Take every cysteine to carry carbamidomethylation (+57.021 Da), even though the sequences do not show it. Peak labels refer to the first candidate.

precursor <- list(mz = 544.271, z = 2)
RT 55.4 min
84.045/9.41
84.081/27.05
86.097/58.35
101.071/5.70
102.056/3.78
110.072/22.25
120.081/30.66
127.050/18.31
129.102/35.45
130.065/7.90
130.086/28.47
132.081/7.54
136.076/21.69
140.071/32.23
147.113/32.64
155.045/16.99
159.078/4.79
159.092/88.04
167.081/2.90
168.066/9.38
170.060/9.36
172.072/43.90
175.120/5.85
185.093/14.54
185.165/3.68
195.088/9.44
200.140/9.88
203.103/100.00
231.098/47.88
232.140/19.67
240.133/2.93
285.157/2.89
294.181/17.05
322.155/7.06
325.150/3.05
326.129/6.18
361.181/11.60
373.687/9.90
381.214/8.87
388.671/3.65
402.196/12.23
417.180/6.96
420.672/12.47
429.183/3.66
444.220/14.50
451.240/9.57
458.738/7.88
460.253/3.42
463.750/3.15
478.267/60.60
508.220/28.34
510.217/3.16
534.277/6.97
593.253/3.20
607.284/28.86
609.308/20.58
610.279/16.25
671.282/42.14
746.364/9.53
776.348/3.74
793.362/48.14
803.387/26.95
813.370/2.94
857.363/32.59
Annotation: 147.113 (y(1) +K); 294.181 (y(2) +F); 381.214 (y(3) +S); 478.267 (y(4) +P); 609.308 (y(5) +M); 746.364 (y(6) +H); 373.687 (y(6) 2+); 803.387 (y(7) +G); 402.196 (y(7) 2+); 458.738 (y(8) 2+ +I); 172.072 (b(2) +GN); 285.157 (b(3) +I); 610.279 (b(6) +GHM); 129.102 (y(1)-H2O); 130.086 (y(1)-NH3); 460.253 (y(4)-H2O); 155.045 (b(2)-NH3); 325.150 (b(4)-NH3); 593.253 (b(6)-NH3); 776.348 (b(8)-H2O); 326.129 (GHM internal); 84.081 (imm. K-NH3); 86.097 (imm. L/I); 110.072 (imm. H); 120.081 (imm. F)
Match: GNIGHMPSFK
ID confidence: 99%
Also possible: n/a
Monoisotopic mass: 1086.5280 Da
Intensity explained: 42%
Measured neutral mass: 1086.527 Da
Residues the ladder does not order: G1-N2
Likely interfering peptide: TEWYM(ox)EGR, charge 2, m/z 544.23; its peaks: 175.120 (y(1)); 231.098 (b(2)); 232.140 (y(2)); 361.181 (y(3)); 417.180 (b(3)); 508.220 (y(4)); 671.282 (y(5)); 857.363 (y(6))

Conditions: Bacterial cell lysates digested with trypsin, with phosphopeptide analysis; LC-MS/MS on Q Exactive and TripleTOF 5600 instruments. Recorded for this sample: organism: Helicobacter pylori. The digesting enzyme was trypsin.